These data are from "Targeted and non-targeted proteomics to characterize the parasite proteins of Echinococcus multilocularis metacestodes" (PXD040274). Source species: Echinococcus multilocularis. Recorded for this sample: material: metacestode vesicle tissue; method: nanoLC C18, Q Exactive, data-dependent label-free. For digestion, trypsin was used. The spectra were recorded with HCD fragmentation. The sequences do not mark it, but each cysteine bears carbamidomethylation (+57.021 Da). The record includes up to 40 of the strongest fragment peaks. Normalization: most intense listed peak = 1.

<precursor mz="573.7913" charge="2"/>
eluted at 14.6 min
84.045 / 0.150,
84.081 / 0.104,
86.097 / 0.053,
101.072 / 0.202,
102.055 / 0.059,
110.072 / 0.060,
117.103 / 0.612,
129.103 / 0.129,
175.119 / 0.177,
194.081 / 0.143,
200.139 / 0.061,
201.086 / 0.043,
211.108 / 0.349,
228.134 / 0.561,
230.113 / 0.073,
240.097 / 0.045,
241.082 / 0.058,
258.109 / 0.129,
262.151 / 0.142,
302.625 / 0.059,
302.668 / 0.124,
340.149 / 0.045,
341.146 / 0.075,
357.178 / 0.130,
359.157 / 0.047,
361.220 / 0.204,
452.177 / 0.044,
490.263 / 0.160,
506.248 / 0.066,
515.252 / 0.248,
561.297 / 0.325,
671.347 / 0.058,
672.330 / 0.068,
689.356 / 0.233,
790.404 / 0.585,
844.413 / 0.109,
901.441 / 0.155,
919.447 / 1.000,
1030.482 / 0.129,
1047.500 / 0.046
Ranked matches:
1) VQETQAEVSR: near certain
Molecular formula: C46H79N15O19 | Calculated monoisotopic mass: 1145.5677 Da | Mass error: +0.3 ppm | Backbone bonds with an ion: 9 of 9 | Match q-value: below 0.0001 | Source protein: DNA replication licensing factor MCM6 (EmuJ_000956000, A0A068YEX6) | Measured neutral mass: 1145.568 Da
Assigned peaks:
84.045 / 0.150 "E-H2O immonium",
84.081 / 0.104 "none",
86.097 / 0.053 "none",
101.072 / 0.202 "Q immonium",
102.055 / 0.059 "E immonium",
110.072 / 0.060 "none",
117.103 / 0.612 "none",
129.103 / 0.129 "none",
175.119 / 0.177 "y1",
194.081 / 0.143 "none",
200.139 / 0.061 "a2",
201.086 / 0.043 "internal AE",
211.108 / 0.349 "b2-NH3",
228.134 / 0.561 "b2",
230.113 / 0.073 "internal TQ",
240.097 / 0.045 "internal QE-H2O",
241.082 / 0.058 "none",
258.109 / 0.129 "internal QE",
262.151 / 0.142 "y2",
302.625 / 0.059 "none",
302.668 / 0.124 "none",
340.149 / 0.045 "b3-NH3",
341.146 / 0.075 "internal QET-H2O",
357.178 / 0.130 "b3",
359.157 / 0.047 "internal QET",
361.220 / 0.204 "y3",
452.177 / 0.044 "none",
490.263 / 0.160 "y4",
506.248 / 0.066 "none",
515.252 / 0.248 "y9-H2O^2+",
561.297 / 0.325 "y5",
671.347 / 0.058 "y6-H2O",
672.330 / 0.068 "y6-NH3",
689.356 / 0.233 "y6",
790.404 / 0.585 "y7",
844.413 / 0.109 "none",
901.441 / 0.155 "y8-H2O",
919.447 / 1.000 "y8",
1030.482 / 0.129 "y9-NH3",
1047.500 / 0.046 "y9"